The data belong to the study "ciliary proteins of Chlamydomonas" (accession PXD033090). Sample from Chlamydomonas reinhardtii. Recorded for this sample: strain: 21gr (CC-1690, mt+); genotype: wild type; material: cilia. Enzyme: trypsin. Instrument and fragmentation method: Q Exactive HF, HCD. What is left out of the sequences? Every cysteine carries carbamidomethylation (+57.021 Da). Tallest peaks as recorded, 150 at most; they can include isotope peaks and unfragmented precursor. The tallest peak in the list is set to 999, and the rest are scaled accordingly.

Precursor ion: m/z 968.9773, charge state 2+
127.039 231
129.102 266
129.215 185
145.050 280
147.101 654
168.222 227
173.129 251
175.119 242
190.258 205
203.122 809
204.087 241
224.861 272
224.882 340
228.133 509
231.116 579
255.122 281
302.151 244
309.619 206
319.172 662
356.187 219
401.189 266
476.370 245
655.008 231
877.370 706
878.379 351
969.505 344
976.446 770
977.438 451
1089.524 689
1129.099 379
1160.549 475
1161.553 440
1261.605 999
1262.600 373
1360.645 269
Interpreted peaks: y1 +R at 175.119, y3 +SG at 319.172, y9 at 877.370, y10 +V at 976.446, y11 +L at 1089.524, y12 +A at 1160.549, y13 +T at 1261.605, b2 +MV at 231.116, b3 +A at 302.151, a2 at 203.122, y9 13C at 878.379, y12 13C at 1161.553, y13 13C at 1262.600
Peptide: MVASTSVTALVNGGQSDSGR
Chance of being right: 90%
Theoretical neutral mass: 1935.9320 Da | Bond coverage: 9 of 19 | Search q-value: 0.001 | Protein's organism: Chlamydomonas reinhardtii | Residues the ladder does not order: M1-V2, S4-V7, N12-D17, S18-G19